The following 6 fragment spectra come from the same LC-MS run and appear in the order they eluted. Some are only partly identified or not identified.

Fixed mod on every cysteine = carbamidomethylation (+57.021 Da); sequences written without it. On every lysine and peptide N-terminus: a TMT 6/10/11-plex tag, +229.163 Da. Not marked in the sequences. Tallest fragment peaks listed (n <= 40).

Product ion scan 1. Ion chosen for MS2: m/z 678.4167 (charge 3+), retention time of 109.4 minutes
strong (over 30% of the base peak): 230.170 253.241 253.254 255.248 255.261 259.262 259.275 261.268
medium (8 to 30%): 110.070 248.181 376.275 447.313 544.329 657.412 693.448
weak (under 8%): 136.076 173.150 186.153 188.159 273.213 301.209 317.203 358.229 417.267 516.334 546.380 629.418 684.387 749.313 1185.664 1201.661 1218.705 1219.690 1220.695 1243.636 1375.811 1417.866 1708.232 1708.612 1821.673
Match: AGSVLPNKDFVAK (fairly high, 90%)
Peak assignments: y1 376.275, y2 447.313, y3 546.380, y4 693.448, b1 301.209, b2 358.229, b4 544.329, b5 657.412, a1 273.213, a3 417.267, a4 516.334, a5 629.418, whole tag 230.170

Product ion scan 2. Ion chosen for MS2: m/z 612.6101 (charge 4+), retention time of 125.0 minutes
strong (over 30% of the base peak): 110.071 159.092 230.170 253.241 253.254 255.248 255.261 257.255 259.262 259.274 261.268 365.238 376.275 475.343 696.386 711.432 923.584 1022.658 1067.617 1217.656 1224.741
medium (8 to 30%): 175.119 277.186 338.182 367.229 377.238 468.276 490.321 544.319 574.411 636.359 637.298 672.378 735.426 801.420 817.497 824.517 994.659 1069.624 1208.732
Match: RIPDLVVWPTSHNEVVK (high, 99%)
Peak assignments: y1 376.275, y2 475.343, y3 574.411, y5 817.497, b4 711.432, b5 824.517, b6 923.584, b7 1022.658, b8 1208.732, a7 994.659, immonium H 110.071, immonium W 159.092, whole tag 230.170

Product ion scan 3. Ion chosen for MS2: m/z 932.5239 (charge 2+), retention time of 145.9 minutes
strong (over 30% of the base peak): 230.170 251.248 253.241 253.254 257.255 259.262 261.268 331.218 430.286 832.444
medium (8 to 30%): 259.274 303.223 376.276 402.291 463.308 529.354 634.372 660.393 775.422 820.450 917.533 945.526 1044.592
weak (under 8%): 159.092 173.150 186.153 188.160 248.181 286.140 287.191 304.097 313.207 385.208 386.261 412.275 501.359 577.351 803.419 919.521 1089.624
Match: TVVMDGLVWGNSK (high, 99%)
Peak assignments: y1 376.276, y2 463.308, y3 577.351, y4 634.372, y5 820.450, y6 919.521, y8 1089.624, b1 331.218, b2 430.286, b3 529.354, b4 660.393, b5 775.422, b6 832.444, b7 945.526, b8 1044.592, y5-NH3 803.419, b2-H2O 412.275, a1 303.223, a2 402.291, a3 501.359, a7 917.533, int DGL 286.140, int MDG 304.097, int DGLV 385.208, immonium W 159.092, whole tag 230.170

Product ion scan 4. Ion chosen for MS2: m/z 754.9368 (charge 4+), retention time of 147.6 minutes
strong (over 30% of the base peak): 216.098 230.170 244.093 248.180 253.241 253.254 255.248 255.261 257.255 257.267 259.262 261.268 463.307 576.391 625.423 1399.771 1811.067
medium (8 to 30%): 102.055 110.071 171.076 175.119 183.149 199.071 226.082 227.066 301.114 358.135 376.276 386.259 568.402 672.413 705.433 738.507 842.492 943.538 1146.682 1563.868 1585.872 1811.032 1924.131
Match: TLLDGQRLSADVSIATPFEKLQR (low, 60%)
Peak assignments: y1 175.119, y7 1146.682, b4 672.413, b11 1399.771, b13 1585.872, immonium E 102.055, whole tag 230.170

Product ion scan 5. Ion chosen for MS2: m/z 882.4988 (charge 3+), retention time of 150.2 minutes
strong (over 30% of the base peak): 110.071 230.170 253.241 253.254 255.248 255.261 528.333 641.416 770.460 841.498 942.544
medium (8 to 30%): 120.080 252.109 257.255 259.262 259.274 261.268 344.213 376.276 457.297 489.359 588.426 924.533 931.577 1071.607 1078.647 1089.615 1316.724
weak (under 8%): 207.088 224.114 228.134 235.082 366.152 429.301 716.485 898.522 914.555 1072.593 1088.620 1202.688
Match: NLALEATFINHNFSQQVLK (high, 99%)
Peak assignments: y1 376.276, y2 489.359, y3 588.426, y4 716.485, y6 931.577, y7 1078.647, b1 344.213, b2 457.297, b3 528.333, b4 641.416, b5 770.460, b6 841.498, b7 942.544, b8 1089.615, b9 1202.688, y6-NH3 914.555, b7-H2O 924.533, b8-H2O 1071.607, b8-NH3 1072.593, a2 429.301, int NH-CO 224.114, int IN 228.134, int NH 252.109, int NHN 366.152, immonium H 110.071, immonium F 120.080, whole tag 230.170

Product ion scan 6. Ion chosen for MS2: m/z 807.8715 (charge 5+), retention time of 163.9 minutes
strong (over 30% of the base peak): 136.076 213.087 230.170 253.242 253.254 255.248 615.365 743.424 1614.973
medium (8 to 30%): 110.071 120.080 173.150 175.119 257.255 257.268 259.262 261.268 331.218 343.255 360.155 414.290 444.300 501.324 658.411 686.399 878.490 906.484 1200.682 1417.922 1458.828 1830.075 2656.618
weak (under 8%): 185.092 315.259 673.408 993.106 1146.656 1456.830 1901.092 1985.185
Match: TIGNAGYPDFISDIKPILEDKSKSQIIR (fairly high, 90%)
Peak assignments: y1 175.119, y8 1417.922, y13++ 993.106, b1 331.218, b2 444.300, b3 501.324, b4 615.365, b5 686.399, b6 743.424, b7 906.484, a5 658.411, a7 878.490, int PD-CO 185.092, int PD 213.087, int PDF 360.155, int SDIK 673.408, immonium F 120.080, immonium Y 136.076, whole tag 230.170

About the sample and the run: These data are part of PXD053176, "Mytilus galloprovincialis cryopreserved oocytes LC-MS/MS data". The specimen is from Mytilus galloprovincialis. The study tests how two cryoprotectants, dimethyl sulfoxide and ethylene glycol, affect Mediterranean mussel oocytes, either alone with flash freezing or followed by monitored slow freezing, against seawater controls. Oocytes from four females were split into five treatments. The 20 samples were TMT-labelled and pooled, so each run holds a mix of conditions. Peptides were generated by digestion with trypsin. MS/MS acquired on LTQ Orbitrap Elite.